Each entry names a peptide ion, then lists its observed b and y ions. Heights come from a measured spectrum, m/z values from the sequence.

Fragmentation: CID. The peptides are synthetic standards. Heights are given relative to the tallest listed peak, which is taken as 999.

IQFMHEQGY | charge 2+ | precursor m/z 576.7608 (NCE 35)
182.081(70) y1;239.103(170) y2;242.150(360) b2;367.161(20) y3;389.218(100) b3;456.189(20) y7++;457.713(90) b7++;486.224(240) b8++
496.204(30) y4;520.259(130) b4;633.263(120) y5;657.318(70) b5;764.303(130) y6;786.360(70) b6;911.372(999) y7;914.419(350) b7
971.440(150) b8;1039.430(30) y8

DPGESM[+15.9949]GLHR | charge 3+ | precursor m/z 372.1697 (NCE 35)
175.119(20) y1;213.087(100) b2;241.645(20) y4++;270.108(30) b3;312.178(90) y2;315.163(110) y5++;358.679(200) y6++;399.151(50) b4
423.200(80) y7++;451.711(999) y8++;470.695(10) b9++;482.283(30) y4;500.237(70) y9++;690.240(10) b7

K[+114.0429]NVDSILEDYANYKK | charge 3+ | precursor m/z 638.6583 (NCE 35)
228.632(40) b3++;275.208(50) y2;276.661(40) y4++;286.145(60) b4++;312.179(30) y5++;329.661(40) b5++;357.188(120) b2;386.203(20) b6++
393.711(370) y6++;438.271(70) y3;442.745(80) b7++;451.224(220) y7++;456.257(130) b3;507.267(300) b8++;515.746(230) y8++;552.314(330) y4
564.780(450) b9++;571.283(170) b4;572.288(529) y9++;623.351(679) y5;628.830(100) y10++;646.312(30) b10++;658.315(200) b5;672.346(210) y11++
681.830(70) b11++;729.859(250) y12++;771.400(629) b6;779.393(999) y13++;786.414(350) y6;820.384(90) b13++;836.415(300) y14++;884.484(310) b7
901.441(460) y7;1013.526(120) b8;1030.484(290) y8;1128.553(140) b9;1143.568(80) y9;1362.654(10) b11

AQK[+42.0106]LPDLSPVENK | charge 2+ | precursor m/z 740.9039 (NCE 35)
261.156(10) y2;370.208(310) b3;483.293(250) b4;586.320(130) y5;641.356(100) y11++;673.352(110) y6;695.372(10) b6;705.385(10) y12++
786.436(40) y7;808.456(70) b7;895.488(80) b8;901.463(20) y8;998.515(999) y9;1091.609(20) b10;1111.599(200) y10;1220.652(20) b11
1281.705(70) y11;1334.695(10) b12

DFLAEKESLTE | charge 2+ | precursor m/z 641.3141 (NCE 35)
249.108(439) y2;263.103(394) b2;362.192(91) y3;376.187(469) b3;447.224(318) b4;449.224(61) y4;510.266(379) y9++;517.264(45) b9++
567.787(636) b10++;576.266(318) b5;578.267(91) y5;583.801(45) y10++;704.361(61) b6;706.362(424) y6;833.404(166) b7;835.404(787) y7
906.441(999) y8;920.436(242) b8;1019.526(318) y9;1033.520(954) b9;1134.568(484) b10

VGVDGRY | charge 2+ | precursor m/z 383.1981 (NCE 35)
157.097(250) b2;182.081(360) y1;256.166(200) b3;292.661(80) b6++;305.153(300) y5++;333.664(30) y6++;338.182(40) y2;371.193(240) b4
395.204(709) y3;510.231(999) y4;584.315(230) b6;609.299(619) y5;666.321(609) y6

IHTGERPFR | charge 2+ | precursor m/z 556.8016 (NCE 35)
175.119(219) y1;251.150(999) b2;288.174(24) y4++;352.198(195) b3;381.206(49) y6++;419.240(999) y3;431.730(463) y7++;469.746(73) b8++
500.260(804) y8++;538.262(975) b5;575.341(731) y4;694.363(487) b6;704.384(49) y5;761.405(195) y6;862.453(585) y7;938.484(487) b8

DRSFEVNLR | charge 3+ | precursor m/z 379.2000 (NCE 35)
175.119(120) y1;201.627(70) y3++;251.161(270) y4++;253.622(30) b4++;272.135(60) b2;288.203(170) y2;315.682(130) y5++;318.143(589) b5++
359.167(100) b3;367.677(779) b6++;389.216(20) y6++;402.246(999) y3;424.698(90) b7++;432.732(10) y7++;481.241(70) b8++;501.314(549) y4
506.236(180) b4;510.783(20) y8++;630.357(40) y5;635.278(440) b5;734.347(40) b6

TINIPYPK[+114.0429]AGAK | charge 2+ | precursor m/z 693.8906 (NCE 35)
215.139(30) b2;329.182(210) b3;424.735(20) y7++;442.266(140) b4;473.261(160) y8++;529.803(20) y9++;586.825(110) y10++;643.367(10) y11++
685.399(90) y6;848.462(20) y7;945.515(999) y8;1058.599(40) y9;1172.642(30) y10